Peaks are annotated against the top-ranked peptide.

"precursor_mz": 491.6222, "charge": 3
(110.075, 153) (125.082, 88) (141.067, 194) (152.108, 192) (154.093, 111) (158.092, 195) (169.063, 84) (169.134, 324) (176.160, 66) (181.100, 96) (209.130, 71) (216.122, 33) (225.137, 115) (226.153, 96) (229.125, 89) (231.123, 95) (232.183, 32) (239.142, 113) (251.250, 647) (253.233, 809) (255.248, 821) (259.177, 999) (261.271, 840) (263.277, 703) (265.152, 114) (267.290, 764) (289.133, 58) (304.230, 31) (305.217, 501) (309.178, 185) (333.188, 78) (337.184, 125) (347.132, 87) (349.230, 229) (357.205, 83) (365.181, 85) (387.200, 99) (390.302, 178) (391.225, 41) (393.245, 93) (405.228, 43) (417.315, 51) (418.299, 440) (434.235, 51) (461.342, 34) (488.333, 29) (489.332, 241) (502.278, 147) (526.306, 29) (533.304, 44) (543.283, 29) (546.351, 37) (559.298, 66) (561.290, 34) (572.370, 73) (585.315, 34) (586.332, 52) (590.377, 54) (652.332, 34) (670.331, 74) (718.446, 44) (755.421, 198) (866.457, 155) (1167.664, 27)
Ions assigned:
405.228 y3 +VMR
502.278 y4 +P
559.298 y5 +G
755.421 y7 +LT(-h2o)
418.299 b1 +(tmtpro)-L
489.332 b2 +A
590.377 b3 +T
718.446 b4 +Q
158.092 y1-NH3
289.133 y2-NH3
866.457 y8-NH3
572.370 b3-H2O
390.302 a1
461.342 a2
Top candidate: (tmtpro)-LATQLT(-h2o)GPVMR (good, 90%)
Modified residues: a TMTpro tag on the N-terminus and dehydration on T6
Formula: C59[13C]7H114N16[15N]2O17S
Monoisotopic mass: 1471.8506 Da
Error: -3.9 ppm
Matched intensity: 16%
Cleavages seen: 7 of 10
Precursor neutral mass: 1471.845 Da

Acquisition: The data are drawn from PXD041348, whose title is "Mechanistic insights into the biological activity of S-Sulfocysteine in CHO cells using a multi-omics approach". The sample originates from Cricetulus griseus. Experimental condition: run type: fraction series; strain: CHO-K1 GS; material: cells; extract: tryptic peptides, high pH reversed-phase fraction; fraction: fraction 4. Enzymatic digestion was performed using trypsin. Acquired on timsTOF Pro.